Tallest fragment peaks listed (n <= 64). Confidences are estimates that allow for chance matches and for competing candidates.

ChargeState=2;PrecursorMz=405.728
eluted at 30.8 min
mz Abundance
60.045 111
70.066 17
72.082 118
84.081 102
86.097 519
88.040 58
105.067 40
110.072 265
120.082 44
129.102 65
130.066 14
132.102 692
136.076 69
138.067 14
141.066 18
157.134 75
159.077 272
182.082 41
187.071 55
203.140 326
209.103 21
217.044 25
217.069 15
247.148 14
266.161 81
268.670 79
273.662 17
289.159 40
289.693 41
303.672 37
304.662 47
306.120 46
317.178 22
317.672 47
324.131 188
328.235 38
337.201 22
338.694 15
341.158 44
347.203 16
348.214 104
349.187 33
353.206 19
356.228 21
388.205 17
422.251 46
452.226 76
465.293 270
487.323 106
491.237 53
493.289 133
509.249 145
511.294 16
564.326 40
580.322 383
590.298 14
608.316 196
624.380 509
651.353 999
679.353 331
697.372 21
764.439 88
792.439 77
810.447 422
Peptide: DAHKGVAL
Est. probability: 99%
Other possibilities: none found
PTMs: none
Molecular formula: C35H59N11O11
Calculated monoisotopic mass: 809.4396 Da
From protein: Serine/threonine-protein kinase VRK2 (VRK2, Q86Y07)
Residues: 220-227
Taxon: Homo sapiens
Order not fixed by the main ion series: none
Labelled peaks: imm(V) at 72.08 | imm(K-NH3) at 84.08 | imm(L/I) at 86.10 | a1 at 88.04 | imm(H) at 110.07 | y1 at 132.10 | a2 at 159.08 | b2 at 187.07 | y2 at 203.14 | int AH at 209.10 | int HK at 266.16 | b6^2 at 304.66 | b3-H2O at 306.12 | b3 at 324.13 | int AHK at 337.20 | y7^2 at 348.21 | int KGVA at 356.23 | int HKGV at 422.25 | b4 at 452.23 | y5 at 487.32 | b5-H2O at 491.24 | b5 at 509.25 | a6 at 580.32 | b6 at 608.32 | y6 at 624.38 | b7 at 679.35 | precursor at 810.45

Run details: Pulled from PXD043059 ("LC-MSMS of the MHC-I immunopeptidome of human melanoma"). Derived from Homo sapiens. Take into account that no protease digestion was applied to these peptides. Mass spectrometer used: orbitrap.